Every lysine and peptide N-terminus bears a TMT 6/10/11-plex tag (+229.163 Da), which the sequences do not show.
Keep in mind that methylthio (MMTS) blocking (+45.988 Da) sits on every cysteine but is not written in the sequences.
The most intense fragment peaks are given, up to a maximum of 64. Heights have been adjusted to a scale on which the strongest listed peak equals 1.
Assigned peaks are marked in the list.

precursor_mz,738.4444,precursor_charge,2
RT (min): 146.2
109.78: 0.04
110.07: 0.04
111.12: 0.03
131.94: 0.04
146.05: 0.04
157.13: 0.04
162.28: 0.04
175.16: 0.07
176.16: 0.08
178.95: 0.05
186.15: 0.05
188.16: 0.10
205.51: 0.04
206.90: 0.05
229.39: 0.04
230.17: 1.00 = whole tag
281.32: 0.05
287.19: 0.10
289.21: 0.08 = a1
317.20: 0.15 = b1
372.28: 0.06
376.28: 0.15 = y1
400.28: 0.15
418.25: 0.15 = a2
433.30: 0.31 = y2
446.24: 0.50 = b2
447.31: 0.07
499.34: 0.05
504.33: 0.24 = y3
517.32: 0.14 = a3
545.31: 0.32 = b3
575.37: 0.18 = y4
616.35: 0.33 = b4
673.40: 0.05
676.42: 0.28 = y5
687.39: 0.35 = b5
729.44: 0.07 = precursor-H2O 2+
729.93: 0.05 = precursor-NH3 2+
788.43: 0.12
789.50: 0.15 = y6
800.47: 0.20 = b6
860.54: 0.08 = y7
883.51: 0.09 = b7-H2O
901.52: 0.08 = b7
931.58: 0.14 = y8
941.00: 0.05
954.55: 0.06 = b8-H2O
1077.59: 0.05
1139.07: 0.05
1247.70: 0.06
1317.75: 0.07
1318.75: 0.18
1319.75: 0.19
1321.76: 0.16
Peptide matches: {"SEVAALTAAGK": "99%"}
Modifications: only the fixed ones
Formula: C59[13C]8H116N14[15N]2O20
Monoisotopic mass: 1474.8761 Da
Matched intensity: 70%
Backbone bonds with an ion: 10 of 10
Source protein: ATP synthase subunit gamma (ATP5F1C, G1SM77)
Stretches of unproven order: none

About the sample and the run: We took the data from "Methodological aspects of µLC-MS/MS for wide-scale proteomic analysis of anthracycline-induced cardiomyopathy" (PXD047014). The origin of the sample is Oryctolagus cuniculus. The sample: strain: New Zealand White; material: left ventricular myocardium; tmt channels: daunorubicin-treated and saline control, 3 animals each. For digestion, trypsin was used. The fragmentation method was HCD, and the measurements were made on Q Exactive.